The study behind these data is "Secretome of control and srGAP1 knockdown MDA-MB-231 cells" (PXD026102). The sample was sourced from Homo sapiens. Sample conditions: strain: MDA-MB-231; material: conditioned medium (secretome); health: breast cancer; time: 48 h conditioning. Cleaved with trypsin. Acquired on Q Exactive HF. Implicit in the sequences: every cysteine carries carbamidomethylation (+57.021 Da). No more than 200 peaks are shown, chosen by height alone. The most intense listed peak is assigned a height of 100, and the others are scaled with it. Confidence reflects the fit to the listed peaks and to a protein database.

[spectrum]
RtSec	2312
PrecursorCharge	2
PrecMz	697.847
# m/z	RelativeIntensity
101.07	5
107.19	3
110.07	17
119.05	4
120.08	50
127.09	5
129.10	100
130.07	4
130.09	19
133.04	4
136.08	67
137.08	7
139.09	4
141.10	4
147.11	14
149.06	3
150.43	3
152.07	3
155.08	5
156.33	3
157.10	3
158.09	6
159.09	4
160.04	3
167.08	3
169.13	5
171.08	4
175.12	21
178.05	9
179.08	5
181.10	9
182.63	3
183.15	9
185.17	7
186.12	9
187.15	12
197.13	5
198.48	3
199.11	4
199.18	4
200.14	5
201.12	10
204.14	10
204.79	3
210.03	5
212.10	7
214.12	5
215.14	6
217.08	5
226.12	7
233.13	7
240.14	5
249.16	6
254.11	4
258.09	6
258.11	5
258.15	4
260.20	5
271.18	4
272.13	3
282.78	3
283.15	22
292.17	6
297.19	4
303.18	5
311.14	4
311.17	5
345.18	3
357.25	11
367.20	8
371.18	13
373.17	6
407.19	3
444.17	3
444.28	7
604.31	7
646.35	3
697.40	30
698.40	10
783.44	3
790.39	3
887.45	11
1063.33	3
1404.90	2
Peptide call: YKDTPWCSPIK, probability 0.99
Formula: C64H95N15O18S | Bond coverage: 9 of 10 | Organism: Homo sapiens | Observed mass: 1393.679 Da | Order not shown by the fragments: Y1-K2
Interpreted peaks: y1 = 147.11, y2 = 260.20, y3 = 357.25, y4 = 444.28, y5 = 604.31, y6 = 790.39, y7 = 887.45, b2 = 292.17, b3 = 407.19, y1-H2O = 129.10, y1-NH3 = 130.09, internal KDT = 345.18, internal PWC = 444.17, imm(C(cam)) = 133.04, imm(Y) = 136.08, imm(W) = 159.09, imm(Y) iso1 = 137.08